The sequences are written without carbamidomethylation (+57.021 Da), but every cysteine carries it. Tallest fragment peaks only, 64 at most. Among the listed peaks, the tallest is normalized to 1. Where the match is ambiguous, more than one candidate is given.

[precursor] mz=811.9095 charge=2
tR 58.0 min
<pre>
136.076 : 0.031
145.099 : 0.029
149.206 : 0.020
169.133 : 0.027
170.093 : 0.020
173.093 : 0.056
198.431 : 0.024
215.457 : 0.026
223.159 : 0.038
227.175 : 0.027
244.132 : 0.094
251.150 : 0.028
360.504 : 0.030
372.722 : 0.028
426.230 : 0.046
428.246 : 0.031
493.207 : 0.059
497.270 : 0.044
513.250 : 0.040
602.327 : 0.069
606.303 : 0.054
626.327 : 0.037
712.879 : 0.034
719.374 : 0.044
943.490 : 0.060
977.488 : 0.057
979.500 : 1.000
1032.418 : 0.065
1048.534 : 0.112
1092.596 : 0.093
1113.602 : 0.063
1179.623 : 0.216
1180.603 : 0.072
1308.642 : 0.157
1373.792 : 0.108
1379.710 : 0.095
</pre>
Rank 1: TAAAESLPYLLDCAK (confidence 0.99)
Calculated mass: 1621.8022 Da | Explained intensity: 68% | Bonds covered: 9 of 14 | From protein: FI07923p (Karybeta3, Q9VN44) | Location: 722-736 | Measured neutral mass: 1621.804 Da
Matched peaks:
imm. Y	136.076
a2	145.099
b2	173.093
int(LL)	227.175
b3	244.132
y4	493.207
int(PYLLD)	602.327
y5	606.303
b7-H2O	626.327
y6	719.374
y8	979.500
y9	1092.596
y10	1179.623
y11	1308.642
y12	1379.710

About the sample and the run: The biological material was derived from Drosophila melanogaster. Affinity purification coupled to mass spectrometry was used to identify proteins associated with four Polycomb Response Element DNA-binding factors (Combgap, Psq, Zeste and Adf1) in Drosophila. Nuclear extracts from S2 cells were immunoprecipitated with polyclonal antibodies against each factor or with non-immune rabbit IgG as a control, each in triplicate. S2 nuclear extract immunoprecipitated with antibody-coupled protein A Sepharose, SDS elution, TCA precipitation, SDC reduction/alkylation, trypsin digestion, SDB-RPS StageTip cleanup; nanoLC C18 reverse phase, Orbitrap Fusion Lumos, DDA with HCD. Conditions of this sample: strain: S2 cells; material: nuclear extract; extract: immunoprecipitation eluate. Proteolysis was carried out with trypsin. MS/MS acquired on Orbitrap Fusion Lumos.